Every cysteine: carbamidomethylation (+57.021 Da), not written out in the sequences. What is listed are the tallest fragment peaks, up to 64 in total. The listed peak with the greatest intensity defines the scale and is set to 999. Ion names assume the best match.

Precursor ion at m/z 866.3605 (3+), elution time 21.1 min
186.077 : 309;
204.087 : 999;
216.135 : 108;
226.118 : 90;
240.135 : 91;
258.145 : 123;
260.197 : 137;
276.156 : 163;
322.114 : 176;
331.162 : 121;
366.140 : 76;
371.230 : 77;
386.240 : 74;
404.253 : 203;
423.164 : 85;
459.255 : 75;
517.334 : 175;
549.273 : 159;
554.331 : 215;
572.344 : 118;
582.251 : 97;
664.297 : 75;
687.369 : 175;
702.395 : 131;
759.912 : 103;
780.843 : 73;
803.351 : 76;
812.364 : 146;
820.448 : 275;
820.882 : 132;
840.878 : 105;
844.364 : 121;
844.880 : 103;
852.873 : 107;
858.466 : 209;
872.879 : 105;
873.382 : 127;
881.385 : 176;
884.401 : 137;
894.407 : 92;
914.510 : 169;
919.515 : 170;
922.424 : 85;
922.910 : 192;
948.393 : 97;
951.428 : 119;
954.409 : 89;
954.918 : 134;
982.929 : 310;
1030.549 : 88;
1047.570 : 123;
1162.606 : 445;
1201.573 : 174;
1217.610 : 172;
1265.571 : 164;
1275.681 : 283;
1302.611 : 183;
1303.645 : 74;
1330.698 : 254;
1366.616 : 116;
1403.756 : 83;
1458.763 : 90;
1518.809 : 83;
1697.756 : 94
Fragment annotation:
* 260.197 = y2 +IK
* 549.273 = y4 +CE
* 664.297 = y5 +D
* 948.393 = y7 +HM[Oxidation]
* 1265.571 = y10 +GFL
* 1366.616 = y11 +T
* 371.230 = y3-H2O
* 884.401 = y7-CH4SO
* 1201.573 = y10-CH4SO
* 1302.611 = y11-CH4SO
* 322.114 = b3-NH3
* 423.164 = b4-NH3
* 186.077 = ox HexNAc-H2O
* 204.087 = ox HexNAc
* 366.140 = ox HexHexNAc
* 852.873 = Y0++
* 954.409 = Y1++
* 954.918 = Y1++ M+1
Top candidate: SN[Glycan:HexNAc2Hex3]HTGFLHM[Oxidation]DCEIK 0.90
Modifications: an N-glycan of composition HexNAc2Hex3 on N2 and oxidation on M9 | Chemical formula: C105H165N23O49S2 | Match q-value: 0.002 | Protein: Inactive rhomboid protein 2 (RHBDF2, Q6PJF5) | Protein's organism: Homo sapiens | Order taken from the database: S1-H3, G5-L7, H8-M9, C11-E12, I13-K14

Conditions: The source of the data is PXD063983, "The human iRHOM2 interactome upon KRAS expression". Species sampled: Homo sapiens. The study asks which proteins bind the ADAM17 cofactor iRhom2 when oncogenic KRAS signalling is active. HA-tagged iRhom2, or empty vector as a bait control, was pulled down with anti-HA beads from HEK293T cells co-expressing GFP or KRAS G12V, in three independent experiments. Sample conditions: material: cells (anti-HA immunoprecipitate); genotype: HA-iRhom2 wild type; treatment: KRAS G12V expression; medium: DMEM high glucose with 10% FBS; extract: anti-HA pull-down, on-bead tryptic digest. The digesting enzyme was trypsin. How were the spectra acquired? On Q Exactive, using HCD.